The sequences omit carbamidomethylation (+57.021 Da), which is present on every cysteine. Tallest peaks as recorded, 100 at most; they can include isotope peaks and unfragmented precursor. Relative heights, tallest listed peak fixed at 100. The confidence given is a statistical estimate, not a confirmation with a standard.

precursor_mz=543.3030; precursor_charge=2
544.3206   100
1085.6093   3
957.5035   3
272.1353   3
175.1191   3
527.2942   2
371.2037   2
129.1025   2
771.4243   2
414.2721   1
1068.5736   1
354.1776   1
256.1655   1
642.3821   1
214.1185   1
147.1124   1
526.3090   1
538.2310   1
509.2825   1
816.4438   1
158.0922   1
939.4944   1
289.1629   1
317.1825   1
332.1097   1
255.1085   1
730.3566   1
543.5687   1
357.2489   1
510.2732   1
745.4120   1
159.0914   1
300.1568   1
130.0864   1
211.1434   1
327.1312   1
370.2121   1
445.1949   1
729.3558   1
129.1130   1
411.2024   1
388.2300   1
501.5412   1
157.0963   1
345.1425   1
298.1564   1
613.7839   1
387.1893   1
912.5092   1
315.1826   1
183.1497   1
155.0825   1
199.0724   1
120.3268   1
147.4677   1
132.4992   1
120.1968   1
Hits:
1) KWEVEGPLK (secure)
Calculated mass: 1084.5917 Da | Explained intensity: 8% | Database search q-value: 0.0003 | Precursor neutral mass: 1084.591 Da | Order not fixed by the main ion series: V4-E5, P7-L8
Labelled peaks: y1-H2O (129.1025); y1-NH3 (130.0864); y1 (147.1124); immonium W (159.0914); b2-NH3 (298.1564); b2 (315.1826); y3 (357.2489); y4 (414.2721); y6 (642.3821); b6 (729.3558); y7 (771.4243); b8 (939.4944); y8 (957.5035)

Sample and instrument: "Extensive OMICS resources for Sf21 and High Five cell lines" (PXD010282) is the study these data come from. Species listed for the study: Spodoptera frugiperda and Trichoplusia ni. Sample conditions: strain: High Five; material: cells; extract: tryptic peptides, high pH reversed-phase prefractionated; method: MaxQuant Andromeda peak list, HCD FTMS. The protease used was trypsin. Peaks come from MaxQuant's processed lists, in which most multiply charged fragments are given as 1+.